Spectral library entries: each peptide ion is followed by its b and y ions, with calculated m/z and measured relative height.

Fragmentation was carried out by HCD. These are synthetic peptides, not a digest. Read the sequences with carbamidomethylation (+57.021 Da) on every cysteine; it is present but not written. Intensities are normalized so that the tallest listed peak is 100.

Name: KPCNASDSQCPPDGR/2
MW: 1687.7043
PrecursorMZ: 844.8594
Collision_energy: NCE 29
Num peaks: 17
175.119 9 y1
226.155 31 b2
232.140 100 y2
444.220 14 y4
541.273 64 y5
701.304 15 y6
773.325 39 b7
780.812 82 y14^2
916.394 48 y8
1031.421 26 y9
1118.453 31 y10
1148.446 26 b10
1189.490 16 y11
1303.533 20 y12
1457.578 38 b13
1463.564 46 y13
1560.617 25 y14

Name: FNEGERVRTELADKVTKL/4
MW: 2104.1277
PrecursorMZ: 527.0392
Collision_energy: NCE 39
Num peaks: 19
132.102 53 y1
260.197 72 y2
262.119 25 b2
294.708 4 y5^2
361.245 40 y3
460.313 17 y4
494.752 7 b8^2
510.311 3 y13^3
572.332 9 y15^3
582.304 5 b15^3
588.408 7 y5
609.797 40 b10^2
615.346 8 y16^3
653.360 22 y17^3
666.339 14 b11^2
701.857 16 b12^2
759.371 100 b13^2
823.418 34 b14^2
872.952 5 b15^2

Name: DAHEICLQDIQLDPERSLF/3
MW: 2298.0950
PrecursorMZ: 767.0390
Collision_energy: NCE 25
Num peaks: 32
166.086 45 y1
279.170 7 y2
324.130 3 b3
363.647 3 b6^2
374.703 27 y6^2
420.189 5 b7^2
453.173 8 b4
484.219 16 b8^2
522.303 4 y4
541.732 66 b9^2
552.788 8 y9^2
566.257 20 b5
598.274 36 b10^2
609.330 2 y10^2
662.304 32 b11^2
718.846 21 b12^2
726.288 21 b6
730.873 2 y12^2
748.399 100 y6
776.359 6 b13^2
839.372 21 b7
863.426 63 y7
967.430 34 b8
967.457 34 b16^2
976.510 45 y8
1010.973 33 b17^2
1067.515 24 b18^2
1082.457 60 b9
1104.568 29 y9
1195.541 24 b10
1217.652 2 y10
1323.600 6 b11

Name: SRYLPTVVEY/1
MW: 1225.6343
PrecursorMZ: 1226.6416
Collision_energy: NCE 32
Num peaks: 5
244.140 35 b2
407.204 22 b3
520.288 48 b4
707.361 76 y6
1045.568 100 b9

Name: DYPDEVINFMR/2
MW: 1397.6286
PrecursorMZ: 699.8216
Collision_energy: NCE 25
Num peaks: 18
175.119 2 y1
279.098 4 b2
306.159 1 y2
376.150 1 b3
390.215 1 y6^2
453.228 2 y3
560.776 100 y9^2
567.271 7 y4
620.220 1 b5
642.308 1 y10^2
680.355 12 y5
719.288 2 b6
779.423 6 y6
832.372 1 b7
908.466 6 y7
946.415 1 b8
1023.493 8 y8
1120.546 18 y9

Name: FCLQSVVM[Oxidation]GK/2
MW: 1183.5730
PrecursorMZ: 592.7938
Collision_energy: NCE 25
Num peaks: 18
147.113 1 y1
204.134 10 y2
308.106 100 b2
351.170 17 y3
382.702 1 y7^2
421.190 24 b3
439.244 5 y8^2
450.238 22 y4
519.260 27 y9^2
549.249 8 b4
549.307 8 y5
636.339 54 y6
735.349 3 b6
764.397 50 y7
834.418 3 b7
877.481 94 y8
981.453 2 b8
1037.512 6 y9

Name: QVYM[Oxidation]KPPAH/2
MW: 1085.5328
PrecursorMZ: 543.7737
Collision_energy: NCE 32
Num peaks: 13
156.077 80 y1
227.114 6 y2
228.134 15 b2
324.167 12 y3
348.679 5 y6^2
391.198 5 b3
421.219 100 y4
430.210 18 y7^2
549.314 26 y5
696.350 16 y6
859.413 39 y7
860.433 11 b7
931.471 4 b8

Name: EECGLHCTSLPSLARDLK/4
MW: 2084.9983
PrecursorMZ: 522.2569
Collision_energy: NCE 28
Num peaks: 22
147.113 18 y1
259.092 5 b2
260.197 72 y2
300.515 6 y8^3
358.227 2 y6^2
450.269 90 y8^2
499.933 29 y13^3
506.811 9 y9^2
531.325 2 y4
537.628 11 y14^3
550.327 11 y10^2
556.635 100 y15^3
600.851 8 y11^2
602.362 10 y5
609.978 48 y16^3
652.992 4 y17^3
680.866 18 y12^2
715.446 5 y6
749.396 9 y13^2
802.478 12 y7
834.448 2 y15^2
899.531 26 y8

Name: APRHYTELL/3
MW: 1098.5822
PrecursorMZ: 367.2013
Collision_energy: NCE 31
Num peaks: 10
132.102 81 y1
231.632 6 b4^2
313.164 26 b5^2
325.198 24 b3
363.688 52 b6^2
428.209 33 b7^2
462.257 100 b4
625.320 30 b5
726.368 13 b6
855.411 44 b7

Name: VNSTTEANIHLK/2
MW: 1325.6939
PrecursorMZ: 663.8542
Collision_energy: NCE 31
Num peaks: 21
147.113 18 y1
214.119 95 b2
260.197 23 y2
301.151 26 b3
397.256 61 y3
402.198 2 b4
463.259 11 y8^2
510.340 17 y4
513.783 9 y9^2
557.299 15 y10^2
614.320 12 y11^2
624.383 26 y5
695.420 61 y6
824.462 58 y7
925.510 100 y8
930.453 3 b9
1026.558 53 y9
1067.512 5 b10
1113.590 97 y10
1180.596 4 b11
1227.633 14 y11